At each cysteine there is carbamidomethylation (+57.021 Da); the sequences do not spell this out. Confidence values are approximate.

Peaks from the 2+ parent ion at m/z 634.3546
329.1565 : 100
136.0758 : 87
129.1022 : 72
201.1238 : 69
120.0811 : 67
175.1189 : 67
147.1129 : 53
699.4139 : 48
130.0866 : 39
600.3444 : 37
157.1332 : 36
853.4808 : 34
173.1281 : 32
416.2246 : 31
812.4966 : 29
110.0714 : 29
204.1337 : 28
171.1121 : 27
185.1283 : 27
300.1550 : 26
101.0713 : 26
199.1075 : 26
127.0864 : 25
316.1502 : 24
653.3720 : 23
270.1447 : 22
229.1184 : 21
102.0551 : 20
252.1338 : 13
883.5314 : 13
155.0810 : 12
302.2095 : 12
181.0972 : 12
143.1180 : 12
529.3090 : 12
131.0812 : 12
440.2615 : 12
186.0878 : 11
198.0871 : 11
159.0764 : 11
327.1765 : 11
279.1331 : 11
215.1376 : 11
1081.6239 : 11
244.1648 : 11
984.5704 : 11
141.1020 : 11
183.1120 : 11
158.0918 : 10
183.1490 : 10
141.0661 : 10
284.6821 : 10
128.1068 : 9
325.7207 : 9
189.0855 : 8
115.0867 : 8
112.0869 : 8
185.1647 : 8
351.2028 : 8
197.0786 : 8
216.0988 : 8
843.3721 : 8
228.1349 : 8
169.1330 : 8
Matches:
  TVDLSVGGVPPAR 90%
Modifications: none | Bonds covered: 5 of 12 | Observed mass: 1266.695 Da
Annotation: 175.1189: y1; 440.2615: y4; 653.3720: y7; 201.1238: b2; 316.1502: b3; 158.0918: y1-NH3; 183.1120: b2-H2O; 173.1281: a2; 112.0869: R-NH3 immonium

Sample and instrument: Derived from Phaeodactylum tricornutum. The study provides a reference proteome of the model diatom Phaeodactylum tricornutum under nitrogen shortage. Cells were grown for 7 days in triplicate flasks in nitrogen-rich (10N10P) or nitrate-free (00N10P) artificial seawater medium, and proteomes were compared by label-free quantitative proteomics. Sample conditions: strain: Pt1 CCMP2561; material: cells; time: 7 days. The peptides result from digestion with trypsin. Spectra were recorded on Q Exactive HF using HCD fragmentation.